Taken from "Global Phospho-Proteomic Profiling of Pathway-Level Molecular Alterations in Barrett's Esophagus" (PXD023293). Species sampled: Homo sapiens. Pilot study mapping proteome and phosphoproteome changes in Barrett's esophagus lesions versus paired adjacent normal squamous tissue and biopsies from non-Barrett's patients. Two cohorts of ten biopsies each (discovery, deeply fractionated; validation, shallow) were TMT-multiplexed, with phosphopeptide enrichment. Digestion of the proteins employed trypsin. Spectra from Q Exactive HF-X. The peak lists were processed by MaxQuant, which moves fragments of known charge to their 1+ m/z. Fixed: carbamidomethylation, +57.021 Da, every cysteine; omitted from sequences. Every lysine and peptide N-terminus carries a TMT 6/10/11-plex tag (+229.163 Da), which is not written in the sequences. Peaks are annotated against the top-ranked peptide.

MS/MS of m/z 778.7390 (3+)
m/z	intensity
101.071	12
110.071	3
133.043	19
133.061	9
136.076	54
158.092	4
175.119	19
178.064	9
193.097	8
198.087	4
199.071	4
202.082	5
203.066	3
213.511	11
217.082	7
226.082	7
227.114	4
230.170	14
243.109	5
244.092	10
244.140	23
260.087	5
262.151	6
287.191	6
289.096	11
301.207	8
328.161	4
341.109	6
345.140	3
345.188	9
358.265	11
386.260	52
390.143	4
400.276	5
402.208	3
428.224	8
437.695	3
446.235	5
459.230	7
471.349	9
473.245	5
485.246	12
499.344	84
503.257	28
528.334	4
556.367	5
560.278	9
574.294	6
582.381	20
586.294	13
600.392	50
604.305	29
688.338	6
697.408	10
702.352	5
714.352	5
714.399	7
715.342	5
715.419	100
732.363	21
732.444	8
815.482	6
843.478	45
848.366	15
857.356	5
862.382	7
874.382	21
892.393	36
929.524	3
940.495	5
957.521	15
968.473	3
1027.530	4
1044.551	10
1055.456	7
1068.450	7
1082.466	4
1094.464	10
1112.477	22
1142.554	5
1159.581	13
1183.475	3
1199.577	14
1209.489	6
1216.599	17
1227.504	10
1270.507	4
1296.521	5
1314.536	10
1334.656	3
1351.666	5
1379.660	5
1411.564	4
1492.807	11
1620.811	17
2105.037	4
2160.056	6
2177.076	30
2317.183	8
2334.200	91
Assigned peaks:
prec: 2334.200
Y immonium: 136.076
C(cam) immonium: 133.043
y1: 175.119
y11: 1620.811
intact tag: 230.170
Q immonium: 101.071
b1: 301.207
b5: 714.399
b2: 400.276
b3: 528.334
y1-NH3: 158.092
H immonium: 110.071
Likeliest peptide: AVQADGQVKECYQSHR
P(correct): 0.90
Precursor error: -0.0 ppm
Intensity explained: 19%
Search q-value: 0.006
Species: Homo sapiens
Neutral mass: 2333.195 Da